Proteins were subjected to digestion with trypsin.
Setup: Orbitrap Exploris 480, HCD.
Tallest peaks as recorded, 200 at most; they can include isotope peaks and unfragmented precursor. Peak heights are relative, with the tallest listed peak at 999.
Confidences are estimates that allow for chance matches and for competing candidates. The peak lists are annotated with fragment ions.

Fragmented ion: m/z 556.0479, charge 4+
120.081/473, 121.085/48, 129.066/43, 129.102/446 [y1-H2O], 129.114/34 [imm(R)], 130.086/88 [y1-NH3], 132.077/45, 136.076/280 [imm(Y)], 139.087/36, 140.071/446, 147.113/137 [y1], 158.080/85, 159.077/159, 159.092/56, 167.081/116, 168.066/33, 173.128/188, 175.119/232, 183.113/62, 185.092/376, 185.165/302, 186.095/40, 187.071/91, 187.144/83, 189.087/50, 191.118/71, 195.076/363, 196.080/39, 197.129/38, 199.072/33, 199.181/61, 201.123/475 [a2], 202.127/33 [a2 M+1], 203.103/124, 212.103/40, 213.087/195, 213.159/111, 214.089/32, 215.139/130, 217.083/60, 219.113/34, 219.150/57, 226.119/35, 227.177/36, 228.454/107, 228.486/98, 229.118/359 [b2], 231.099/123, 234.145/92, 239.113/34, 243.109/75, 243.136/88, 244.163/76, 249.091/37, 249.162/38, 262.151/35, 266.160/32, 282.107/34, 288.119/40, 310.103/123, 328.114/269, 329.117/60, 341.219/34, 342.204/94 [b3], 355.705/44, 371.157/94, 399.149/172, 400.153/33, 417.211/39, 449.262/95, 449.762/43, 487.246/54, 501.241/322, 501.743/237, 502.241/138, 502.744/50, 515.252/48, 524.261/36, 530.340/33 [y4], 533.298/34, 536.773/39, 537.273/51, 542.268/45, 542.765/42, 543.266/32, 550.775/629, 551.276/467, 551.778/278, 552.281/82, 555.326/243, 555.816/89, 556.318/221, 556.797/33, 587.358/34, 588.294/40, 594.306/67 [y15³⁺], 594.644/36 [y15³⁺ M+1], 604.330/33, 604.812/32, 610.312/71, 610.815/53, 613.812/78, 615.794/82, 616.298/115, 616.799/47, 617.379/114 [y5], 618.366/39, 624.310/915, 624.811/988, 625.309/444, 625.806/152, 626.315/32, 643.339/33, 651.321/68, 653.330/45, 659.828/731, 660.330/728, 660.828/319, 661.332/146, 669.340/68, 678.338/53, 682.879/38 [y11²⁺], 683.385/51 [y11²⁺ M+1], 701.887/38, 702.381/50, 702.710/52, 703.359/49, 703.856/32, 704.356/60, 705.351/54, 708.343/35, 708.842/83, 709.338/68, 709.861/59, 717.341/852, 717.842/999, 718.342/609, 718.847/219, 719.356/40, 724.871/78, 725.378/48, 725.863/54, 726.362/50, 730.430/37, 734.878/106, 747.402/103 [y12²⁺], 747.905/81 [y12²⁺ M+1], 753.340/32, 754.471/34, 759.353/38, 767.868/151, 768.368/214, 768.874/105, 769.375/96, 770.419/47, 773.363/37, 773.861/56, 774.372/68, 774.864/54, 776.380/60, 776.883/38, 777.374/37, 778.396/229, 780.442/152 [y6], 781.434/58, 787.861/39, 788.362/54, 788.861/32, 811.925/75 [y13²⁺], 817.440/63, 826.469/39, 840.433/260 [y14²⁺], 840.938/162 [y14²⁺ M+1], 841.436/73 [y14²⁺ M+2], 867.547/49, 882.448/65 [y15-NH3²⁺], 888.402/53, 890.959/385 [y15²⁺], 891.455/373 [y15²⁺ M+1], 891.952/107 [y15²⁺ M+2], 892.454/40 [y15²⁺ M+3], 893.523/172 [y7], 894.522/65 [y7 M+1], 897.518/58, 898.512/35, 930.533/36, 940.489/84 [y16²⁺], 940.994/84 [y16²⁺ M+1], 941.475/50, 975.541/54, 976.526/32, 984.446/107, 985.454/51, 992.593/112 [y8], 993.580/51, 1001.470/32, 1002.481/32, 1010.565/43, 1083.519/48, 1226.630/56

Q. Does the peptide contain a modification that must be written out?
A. No reportable modification.

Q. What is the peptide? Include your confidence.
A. VELVTGEEDEKVLYSQRVK
Probability correct: 0.99

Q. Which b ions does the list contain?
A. b2 and b3.

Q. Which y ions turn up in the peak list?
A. y1, y4, y5, y6, y7, y8, y11, y12, y13, y14, y15 and y16.

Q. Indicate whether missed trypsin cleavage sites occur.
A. The sequence shows 2: after K11 and R17.